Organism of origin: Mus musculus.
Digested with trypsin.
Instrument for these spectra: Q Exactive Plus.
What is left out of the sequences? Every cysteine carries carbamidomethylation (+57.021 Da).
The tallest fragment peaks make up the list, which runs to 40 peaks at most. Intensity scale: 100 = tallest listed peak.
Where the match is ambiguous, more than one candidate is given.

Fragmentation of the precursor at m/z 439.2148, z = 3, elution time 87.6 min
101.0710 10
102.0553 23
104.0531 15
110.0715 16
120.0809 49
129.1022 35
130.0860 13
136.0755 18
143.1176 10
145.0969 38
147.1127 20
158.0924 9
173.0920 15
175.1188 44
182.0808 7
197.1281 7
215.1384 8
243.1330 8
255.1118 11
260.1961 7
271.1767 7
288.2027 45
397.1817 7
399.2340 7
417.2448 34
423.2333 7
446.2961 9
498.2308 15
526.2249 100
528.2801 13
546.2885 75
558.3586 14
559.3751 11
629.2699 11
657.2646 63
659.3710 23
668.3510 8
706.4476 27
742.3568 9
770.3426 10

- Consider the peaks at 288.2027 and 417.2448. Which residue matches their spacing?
  The gap equals 129.0421 and corresponds to glutamate (E), which has a residue mass of 129.0426.

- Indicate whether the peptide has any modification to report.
  Yes. To be listed: cyclisation to pyroglutamate on the N-terminus.

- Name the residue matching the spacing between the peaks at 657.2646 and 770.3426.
  The gap amounts to 113.0780; the matching residue is leucine or isoleucine (L/I) at residue mass 113.0841.

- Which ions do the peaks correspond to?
  y1 +R: 175.1188
y2 +I: 288.2027
y3 +E: 417.2448
y4 +E: 546.2885
y5 +L: 659.3710
b3 +[-17.0265]-QRE: 397.1817
b4 +E: 526.2249
b5 +M: 657.2646
b6 +L: 770.3426
y1-17: 158.0924
y2-17: 271.1767
y3-18: 399.2340
y4-18: 528.2801
a4: 498.2308
a5: 629.2699
a6: 742.3568
internal LE-28: 215.1384
internal LE: 243.1330
imm Q: 101.0710
imm E: 102.0553
imm M: 104.0531

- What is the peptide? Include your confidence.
  [-17.0265]-QREEMLEEIR (99%)

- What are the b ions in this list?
  b3, b4, b5 and b6.

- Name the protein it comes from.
  Isoform 2 of Leucine-rich repeat flightless-interacting protein 1 (Lrrfip1, Q3UZ39-2), residues 359 to 368 (shared; other genes: 4).